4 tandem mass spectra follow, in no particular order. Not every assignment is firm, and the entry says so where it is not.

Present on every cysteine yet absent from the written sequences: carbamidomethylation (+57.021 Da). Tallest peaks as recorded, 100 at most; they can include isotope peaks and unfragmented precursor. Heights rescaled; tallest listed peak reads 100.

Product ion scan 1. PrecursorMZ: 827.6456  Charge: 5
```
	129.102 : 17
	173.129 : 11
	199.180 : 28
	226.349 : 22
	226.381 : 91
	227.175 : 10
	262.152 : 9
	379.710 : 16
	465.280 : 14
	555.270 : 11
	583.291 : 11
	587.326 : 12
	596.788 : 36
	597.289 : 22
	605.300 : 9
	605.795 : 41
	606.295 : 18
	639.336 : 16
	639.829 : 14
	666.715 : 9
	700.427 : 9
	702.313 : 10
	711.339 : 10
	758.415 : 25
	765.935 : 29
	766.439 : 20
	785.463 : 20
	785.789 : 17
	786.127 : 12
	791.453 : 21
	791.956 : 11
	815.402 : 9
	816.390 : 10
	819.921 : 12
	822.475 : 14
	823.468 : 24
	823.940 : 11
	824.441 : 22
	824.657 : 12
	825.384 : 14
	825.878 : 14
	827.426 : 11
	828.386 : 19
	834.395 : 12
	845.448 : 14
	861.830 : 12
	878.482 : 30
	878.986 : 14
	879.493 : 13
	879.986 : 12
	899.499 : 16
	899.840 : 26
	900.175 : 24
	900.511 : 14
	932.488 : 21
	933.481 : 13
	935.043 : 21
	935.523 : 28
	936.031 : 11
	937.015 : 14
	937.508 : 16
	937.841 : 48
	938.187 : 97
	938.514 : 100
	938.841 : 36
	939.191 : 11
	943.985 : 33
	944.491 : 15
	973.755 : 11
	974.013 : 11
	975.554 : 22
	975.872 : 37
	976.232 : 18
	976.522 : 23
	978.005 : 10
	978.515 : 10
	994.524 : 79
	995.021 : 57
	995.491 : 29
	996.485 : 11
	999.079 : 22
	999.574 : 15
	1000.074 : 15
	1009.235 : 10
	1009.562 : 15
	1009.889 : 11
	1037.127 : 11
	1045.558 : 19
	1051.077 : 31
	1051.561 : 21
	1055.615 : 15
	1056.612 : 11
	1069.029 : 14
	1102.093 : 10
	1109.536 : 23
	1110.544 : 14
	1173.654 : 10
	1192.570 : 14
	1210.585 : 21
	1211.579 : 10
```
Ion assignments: y15^2 = 791.453; y17^2 +SS = 878.482; y18^2 +L = 935.043; y19^2 +K = 999.079; y20^2 +I = 1055.615; y22^3 +ML = 785.463; y25^3 +NDI = 899.499; y26^3 +D = 937.841; y27^3 +L = 975.554; y28^3 +T = 1009.235; b2 +II = 227.175; b4 +TH = 465.280; b9 = 995.491; b10 +N = 1109.536; b10^2 = 555.270; b11 +T = 1210.585; b11^2 = 605.795; b15^2 = 834.395; b11-H2O = 1192.570; b11-H2O^2 = 596.788; b13-NH3^2 = 711.339; a2 = 199.180; b11-H2O^2 13C = 597.289; b11^2 13C = 606.295; y15^2 13C = 791.956; y17^2 13C = 878.986; y17^2 13C2 = 879.493; y17^2 13C3 = 879.986; y25^3 13C = 899.840; y25^3 13C2 = 900.175; y25^3 13C3 = 900.511; y19^2 13C = 999.574; y19^2 13C2 = 1000.074; y28^3 13C = 1009.562; y28^3 13C2 = 1009.889; b10 13C = 1110.544; b11 13C = 1211.579
Suggested sequence: IITHPNFN[+0.9840]GNTLDNDIMLIKLSSPATLNSRVATVSLPR
Probability: 0.55
Alternative assignments: IITHPN[+0.9840]FNGNTLDNDIMLIKLSSPATLNSRVATVSLPR, probability 0.35
The doubt is over which residue is modified.

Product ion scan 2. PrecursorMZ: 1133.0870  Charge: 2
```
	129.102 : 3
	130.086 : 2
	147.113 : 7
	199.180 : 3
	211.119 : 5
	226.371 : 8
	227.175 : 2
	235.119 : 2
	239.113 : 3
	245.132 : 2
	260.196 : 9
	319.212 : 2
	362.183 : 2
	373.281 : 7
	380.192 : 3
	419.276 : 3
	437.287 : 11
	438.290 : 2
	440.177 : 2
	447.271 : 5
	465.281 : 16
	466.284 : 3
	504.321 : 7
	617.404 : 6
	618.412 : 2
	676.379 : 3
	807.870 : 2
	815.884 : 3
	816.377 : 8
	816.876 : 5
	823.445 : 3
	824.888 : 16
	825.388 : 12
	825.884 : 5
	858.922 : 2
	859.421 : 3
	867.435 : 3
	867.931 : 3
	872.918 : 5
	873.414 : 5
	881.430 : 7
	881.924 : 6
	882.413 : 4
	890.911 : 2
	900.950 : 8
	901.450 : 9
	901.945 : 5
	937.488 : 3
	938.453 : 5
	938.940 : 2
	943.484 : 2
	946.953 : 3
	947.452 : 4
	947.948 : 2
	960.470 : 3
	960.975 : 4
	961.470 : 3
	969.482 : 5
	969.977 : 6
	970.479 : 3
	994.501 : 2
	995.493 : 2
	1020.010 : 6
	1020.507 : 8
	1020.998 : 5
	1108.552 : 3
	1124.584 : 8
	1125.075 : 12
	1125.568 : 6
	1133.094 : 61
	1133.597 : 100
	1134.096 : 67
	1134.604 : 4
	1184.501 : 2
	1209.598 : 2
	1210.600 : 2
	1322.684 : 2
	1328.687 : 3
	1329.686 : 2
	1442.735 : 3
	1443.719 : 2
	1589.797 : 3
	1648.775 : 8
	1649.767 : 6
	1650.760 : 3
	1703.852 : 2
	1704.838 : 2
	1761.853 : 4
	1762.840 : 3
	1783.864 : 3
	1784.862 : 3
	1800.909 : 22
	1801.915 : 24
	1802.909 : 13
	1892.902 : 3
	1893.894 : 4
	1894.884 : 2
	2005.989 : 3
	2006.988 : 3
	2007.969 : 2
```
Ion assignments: y1 +K = 147.113; y2 +I = 260.196; y3 +L = 373.281; y4 +M = 504.321; y5 +I = 617.404; y8 +D[-18.0106]ND = 943.484; y12 = 1328.687; y13 +N = 1442.735; y14 +F = 1589.797; y15 +N = 1703.852; y16 +P = 1800.909; y16^2 = 900.950; y17^2 +H = 969.482; y18^2 +T = 1020.010; b2 +II = 227.175; b4 +TH = 465.281; b6 +PN = 676.379; b7 +F = 823.445; b8 +N = 937.488; b9 +G = 994.501; b10 +N = 1108.552; b11 +T = 1209.598; b12 +L = 1322.684; b15 +D[-18.0106]ND = 1648.775; b15^2 = 824.888; b16 +I = 1761.853; b16^2 = 881.430; b17 +M = 1892.902; b17^2 = 946.953; b18 +L = 2005.989; y1-H2O = 129.102; y1-NH3 = 130.086; y16-NH3 = 1783.864; y17-H2O^2 = 960.470; y17-NH3^2 = 960.975; b4-H2O = 447.271; b15-H2O^2 = 815.884; b15-NH3^2 = 816.377; b16-NH3^2 = 872.918; a2 = 199.180; a4 = 437.287; parent-NH3^2 = 1124.584; parent^2 = 1133.094; internal TH-CO = 211.119; internal HP = 235.119; internal TH = 239.113; internal IM = 245.132; internal LD[-18.0106]ND = 440.177; a4 13C = 438.290; b4 13C = 466.284; y5 13C = 618.412; b15-NH3^2 13C = 816.876; b15^2 13C = 825.388; b15^2 13C2 = 825.884; b16-NH3^2 13C = 873.414; b16^2 13C = 881.924; y16^2 13C = 901.450; y16^2 13C2 = 901.945; b17^2 13C = 947.452; b17^2 13C2 = 947.948; y17-NH3^2 13C = 961.470; y17^2 13C = 969.977; y17^2 13C2 = 970.479; y18^2 13C = 1020.507; parent^2 13C = 1133.597; parent^2 13C2 = 1134.096; parent^2 13C3 = 1134.604; b11 13C = 1210.600; y12 13C = 1329.686; b15 13C = 1649.767; b15 13C2 = 1650.760; y16-NH3 13C = 1784.862; y16 13C = 1801.915; y16 13C2 = 1802.909; b17 13C = 1893.894; b17 13C2 = 1894.884; b18 13C = 2006.988
Suggested sequence: IITHPNFNGNTLD[-18.0106]NDIMLIK
Probability: 0.70
Alternative assignments: IITHPNFNGNTLDND[-18.0106]IMLIK, probability 0.15
The doubt is over which residue is modified.

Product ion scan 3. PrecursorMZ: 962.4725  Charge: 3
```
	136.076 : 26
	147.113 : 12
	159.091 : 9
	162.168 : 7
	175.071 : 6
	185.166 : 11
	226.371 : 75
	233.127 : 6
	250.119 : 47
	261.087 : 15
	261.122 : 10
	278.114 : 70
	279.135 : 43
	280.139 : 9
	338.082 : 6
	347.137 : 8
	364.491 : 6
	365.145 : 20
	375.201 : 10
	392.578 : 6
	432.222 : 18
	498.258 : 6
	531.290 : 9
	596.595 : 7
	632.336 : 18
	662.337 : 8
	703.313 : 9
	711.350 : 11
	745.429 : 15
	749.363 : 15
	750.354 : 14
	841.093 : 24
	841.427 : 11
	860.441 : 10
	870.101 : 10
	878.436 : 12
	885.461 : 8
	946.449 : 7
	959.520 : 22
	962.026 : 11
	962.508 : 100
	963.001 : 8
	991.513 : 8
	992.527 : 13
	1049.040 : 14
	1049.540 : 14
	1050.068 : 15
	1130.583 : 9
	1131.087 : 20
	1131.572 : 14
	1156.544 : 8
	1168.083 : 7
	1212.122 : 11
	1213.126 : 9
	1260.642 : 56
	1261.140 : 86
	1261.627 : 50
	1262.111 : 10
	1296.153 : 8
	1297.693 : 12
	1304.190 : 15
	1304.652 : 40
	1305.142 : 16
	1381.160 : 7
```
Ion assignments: y1 +K = 147.113; y3 +NN = 375.201; y4 +G = 432.222; y5 +V = 531.290; y6 +T = 632.336; y7 +L = 745.429; y8 +D = 860.441; y9 +V = 959.520; y16^2 = 885.461; y18^2 +TI = 992.527; y20^2 +YN = 1131.087; y22^3 +PY = 841.093; y23^2 +S = 1304.652; y23^3 = 870.101; b2 +NY = 278.114; b3 +S = 365.145; y23-NH3^2 = 1296.153; b2-NH3 = 261.087; b3-H2O = 347.137; a2 = 250.119; imm(Y) = 136.076; y22^3 13C = 841.427; y23^2 13C = 1305.142
Suggested sequence: NYSPYYNTIDDLKDQ[-17.0265]IVDLTVGNNK
Probability: 0.30

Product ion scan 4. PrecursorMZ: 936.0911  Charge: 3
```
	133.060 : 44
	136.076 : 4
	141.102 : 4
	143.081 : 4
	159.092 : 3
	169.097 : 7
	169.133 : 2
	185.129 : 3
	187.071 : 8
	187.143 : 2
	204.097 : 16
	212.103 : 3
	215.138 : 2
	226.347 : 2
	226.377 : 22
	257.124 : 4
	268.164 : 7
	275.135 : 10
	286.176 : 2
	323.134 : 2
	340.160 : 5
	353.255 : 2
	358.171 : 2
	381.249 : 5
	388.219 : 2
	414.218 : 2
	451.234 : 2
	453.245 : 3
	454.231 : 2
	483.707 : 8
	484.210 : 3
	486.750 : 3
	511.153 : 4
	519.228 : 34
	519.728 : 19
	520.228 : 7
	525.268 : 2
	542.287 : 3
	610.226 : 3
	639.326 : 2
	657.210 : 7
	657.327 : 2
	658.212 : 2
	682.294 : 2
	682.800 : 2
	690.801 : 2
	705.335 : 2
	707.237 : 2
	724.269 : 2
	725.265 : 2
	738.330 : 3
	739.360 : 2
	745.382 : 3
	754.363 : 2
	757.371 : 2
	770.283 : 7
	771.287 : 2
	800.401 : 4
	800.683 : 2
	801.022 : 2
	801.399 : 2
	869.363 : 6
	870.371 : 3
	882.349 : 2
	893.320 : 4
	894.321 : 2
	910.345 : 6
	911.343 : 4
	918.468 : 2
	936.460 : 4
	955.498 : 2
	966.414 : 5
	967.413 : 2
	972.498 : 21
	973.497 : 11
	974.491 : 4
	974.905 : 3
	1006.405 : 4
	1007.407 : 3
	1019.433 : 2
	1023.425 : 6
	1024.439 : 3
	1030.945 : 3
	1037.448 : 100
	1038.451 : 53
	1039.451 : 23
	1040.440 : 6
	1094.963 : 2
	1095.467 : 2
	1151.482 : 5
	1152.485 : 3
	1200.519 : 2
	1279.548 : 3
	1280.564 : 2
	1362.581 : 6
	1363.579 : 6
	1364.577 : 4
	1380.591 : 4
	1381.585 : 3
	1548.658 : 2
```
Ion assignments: nothing assigned
Suggested sequence: none found

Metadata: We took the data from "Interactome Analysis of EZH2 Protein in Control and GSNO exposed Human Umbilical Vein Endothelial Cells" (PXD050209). Sample organism: Homo sapiens. Proteolytic enzyme: trypsin. These are HCD spectra acquired on Orbitrap Exploris 240.